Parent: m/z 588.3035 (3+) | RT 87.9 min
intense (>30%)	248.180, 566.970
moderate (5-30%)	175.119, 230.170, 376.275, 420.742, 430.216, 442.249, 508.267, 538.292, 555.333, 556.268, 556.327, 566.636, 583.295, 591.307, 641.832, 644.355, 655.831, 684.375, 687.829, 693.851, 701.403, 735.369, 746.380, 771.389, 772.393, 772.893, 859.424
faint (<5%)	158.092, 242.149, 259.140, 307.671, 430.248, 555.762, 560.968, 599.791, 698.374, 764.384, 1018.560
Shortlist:
* (+229.16)-M(+15.99)ELERP(+15.99)GGNEITR | probable
Calculated mass: 1761.8882 Da | Precursor error: +0.2 ppm | Share of listed intensity explained: 51% | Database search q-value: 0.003 | Measured neutral mass: 1761.889 Da
Identified fragments:
158.092 → y1-NH3
175.119 → y1
230.170 → whole tag
259.140 → y2-NH3
430.216 → y8++
442.249 → b2-CH4SO
508.267 → y9++
555.333 → b3-CH4SO
566.970 → p-CH4SO+++
684.375 → b4-CH4SO
687.829 → b10++
693.851 → y12++
735.369 → b11-H2O++
746.380 → y7
859.424 → y8

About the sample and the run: Sample: Homo sapiens. The sample: material: lung tissue; clinical group: never-smoker lung adenocarcinoma without EGFR or ALK alteration; extract: tryptic peptides, high-pH reversed-phase fraction, global proteome; fraction: 10. Proteolytic enzyme: trypsin. How were the spectra acquired? On Q Exactive, using HCD.